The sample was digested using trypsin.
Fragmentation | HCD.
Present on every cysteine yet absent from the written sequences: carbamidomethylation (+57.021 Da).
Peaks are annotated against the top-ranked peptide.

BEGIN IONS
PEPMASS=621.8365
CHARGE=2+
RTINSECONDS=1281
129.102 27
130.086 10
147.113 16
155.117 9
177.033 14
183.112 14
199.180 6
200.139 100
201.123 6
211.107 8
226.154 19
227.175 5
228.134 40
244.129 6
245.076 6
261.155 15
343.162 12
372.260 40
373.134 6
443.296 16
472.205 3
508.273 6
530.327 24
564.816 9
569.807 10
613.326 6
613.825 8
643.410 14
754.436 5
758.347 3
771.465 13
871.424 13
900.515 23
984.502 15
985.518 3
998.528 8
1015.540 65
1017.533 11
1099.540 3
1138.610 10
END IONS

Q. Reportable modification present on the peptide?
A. None.

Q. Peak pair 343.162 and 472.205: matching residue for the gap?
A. The gap is 129.043, which matches glutamate (E), residue mass 129.043.

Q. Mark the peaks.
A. {"y1+": 147.11, "y3+": 372.26, "y4+": 443.30, "y5+": 530.33, "y6+": 643.41, "y7+": 771.47, "y8+": 900.52, "y9+": 1015.54, "y9++": 508.27, "y10++": 564.82, "b2+": 228.13, "b3+": 343.16, "b4+": 472.21, "b8+": 871.42, "y1-H2O+": 129.10, "y1-NH3+": 130.09, "y7-NH3+": 754.44, "y9-NH3+": 998.53, "b2-NH3+": 211.11, "a2+": 200.14, "p-NH3++": 613.33, "internal LS-H2O": 183.11, "internal LS": 201.12, "internal PK": 226.15, "internal DE": 245.08, "internal DEQ": 373.13, "p-NH3++ M+1": 613.83}

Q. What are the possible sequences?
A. NLDEQLSAPKK
Estimated confidence: 99%

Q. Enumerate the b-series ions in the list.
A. b2, b3, b4 and b8.

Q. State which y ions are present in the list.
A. y1, y3, y4, y5, y6, y7, y8, y9 and y10.

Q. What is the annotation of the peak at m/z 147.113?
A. m/z 147.113 is due to y1+, that is, the last residue (K), charge 1+.